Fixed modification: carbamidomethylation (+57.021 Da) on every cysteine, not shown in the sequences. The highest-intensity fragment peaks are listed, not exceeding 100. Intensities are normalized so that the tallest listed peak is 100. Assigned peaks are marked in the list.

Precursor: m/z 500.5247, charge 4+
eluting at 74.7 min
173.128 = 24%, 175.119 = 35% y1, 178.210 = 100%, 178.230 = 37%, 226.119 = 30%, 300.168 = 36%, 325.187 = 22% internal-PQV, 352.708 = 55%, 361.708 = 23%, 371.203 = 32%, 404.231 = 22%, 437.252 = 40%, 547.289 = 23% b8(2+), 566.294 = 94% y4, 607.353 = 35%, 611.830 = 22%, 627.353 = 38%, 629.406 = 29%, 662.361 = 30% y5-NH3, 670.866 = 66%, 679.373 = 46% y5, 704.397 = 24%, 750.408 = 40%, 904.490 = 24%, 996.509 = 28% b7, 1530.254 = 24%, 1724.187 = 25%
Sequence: IHNK(+114.04)LEFPQVLYLDR
Estimated confidence: 0.90
Modifications: a diglycine remnant of ubiquitin on K4 | Theoretical neutral mass: 1998.0687 Da | Precursor mass error: +0.5 ppm | Intensity explained: 28% | Cleavages seen: 5 of 14 | Protein: Ubiquitin carboxyl-terminal hydrolase 25 (USP25, Q9UHP3) | Protein's organism: Homo sapiens | Observed mass: 1998.070 Da

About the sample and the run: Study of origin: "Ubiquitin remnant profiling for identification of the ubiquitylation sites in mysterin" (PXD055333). The sample was taken from Homo sapiens. Experimental condition: strain: HEK293T; material: cells; genotype: mysterin RZ finger mutant (H4509A) overexpression; extract: K-ε-GG ubiquitin remnant peptide enrichment. Digestion of the proteins employed trypsin. The instrument in this experiment was Orbitrap Fusion Lumos; ions were fragmented by HCD.